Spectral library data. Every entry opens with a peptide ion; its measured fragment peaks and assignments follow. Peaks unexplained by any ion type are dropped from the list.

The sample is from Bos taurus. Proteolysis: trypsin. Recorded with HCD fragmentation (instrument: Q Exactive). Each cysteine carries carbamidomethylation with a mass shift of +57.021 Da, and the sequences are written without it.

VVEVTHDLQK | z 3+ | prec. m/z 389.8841
147.112 = 870 y1
171.149 = 390 a2
257.161 = 294 y2-H2O
258.145 = 384 y2-NH3
275.168 = 289 y2
371.231 = 999 y3-NH3
388.258 = 99 y3
412.218 = 126 y7-NH3 2+
476.247 = 189 y8-H2O 2+
485.254 = 140 y8 2+
503.288 = 135 y4
534.783 = 96 y9 2+
640.340 = 123 y5
741.391 = 290 y6
840.449 = 108 y7
Reliability: very strong